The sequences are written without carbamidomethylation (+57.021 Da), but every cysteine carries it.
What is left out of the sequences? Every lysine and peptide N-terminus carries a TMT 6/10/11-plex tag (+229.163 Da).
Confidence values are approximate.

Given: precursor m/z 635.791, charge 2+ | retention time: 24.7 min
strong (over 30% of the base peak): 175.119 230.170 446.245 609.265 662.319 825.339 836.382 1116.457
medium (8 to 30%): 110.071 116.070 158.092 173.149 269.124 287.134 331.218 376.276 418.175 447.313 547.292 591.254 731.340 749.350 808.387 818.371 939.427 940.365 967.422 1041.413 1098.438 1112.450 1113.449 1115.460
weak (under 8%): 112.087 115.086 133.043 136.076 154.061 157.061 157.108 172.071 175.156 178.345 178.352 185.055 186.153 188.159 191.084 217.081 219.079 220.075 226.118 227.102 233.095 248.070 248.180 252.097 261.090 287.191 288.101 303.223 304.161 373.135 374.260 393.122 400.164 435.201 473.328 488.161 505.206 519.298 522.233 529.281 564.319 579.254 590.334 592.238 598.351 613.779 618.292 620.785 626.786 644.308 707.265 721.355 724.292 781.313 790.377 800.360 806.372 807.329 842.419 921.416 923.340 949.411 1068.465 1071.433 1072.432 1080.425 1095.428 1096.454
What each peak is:
175.119,y1 +R
304.161,y2 +E
435.201,y3 +M
522.233,y4 +S
609.265,y5 +S
724.292,y6 +D
825.339,y7 +T
940.365,y8 +D
331.218,b1 +T
446.245,b2 +D
547.292,b3 +T
662.319,b4 +D
749.350,b5 +S
836.382,b6 +S
967.422,b7 +M
1096.454,b8 +E
157.108,y1-H2O
158.092,y1-NH3
287.134,y2-NH3
418.175,y3-NH3
505.206,y4-NH3
591.254,y5-H2O
592.238,y5-NH3
707.265,y6-NH3
807.329,y7-H2O
923.340,y8-NH3
529.281,b3-H2O
644.308,b4-H2O
731.340,b5-H2O
818.371,b6-H2O
949.411,b7-H2O
303.223,a1
519.298,a3
721.355,a5
808.387,a6
939.427,a7
1068.465,a8
626.786,p-H2O^2
191.084,SM-CO internal
217.081,DT internal
219.079,SM internal
233.095,ME-CO internal
261.090,ME internal
112.087,imm. R-NH3
230.170,intact tag
Candidates, best first:
#1 TDTDSSMER: very high, 99%
Mods: only the fixed ones | Theoretical neutral mass: 1269.5710 Da | Backbone bonds with an ion: 8 of 8 | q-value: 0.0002 | Protein's organism: Homo sapiens

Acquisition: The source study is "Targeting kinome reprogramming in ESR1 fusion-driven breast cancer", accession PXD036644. Species in the dataset: Homo sapiens and Mus musculus. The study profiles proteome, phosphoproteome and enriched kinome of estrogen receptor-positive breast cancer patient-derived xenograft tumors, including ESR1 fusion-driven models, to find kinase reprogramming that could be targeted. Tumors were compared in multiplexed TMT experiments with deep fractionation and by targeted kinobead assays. Sample conditions: material: patient-derived xenograft tumor; clinical group: ER-positive breast cancer; fraction: 04. Peptides were produced with trypsin as the protease. How were the spectra acquired? On LTQ Orbitrap, using HCD.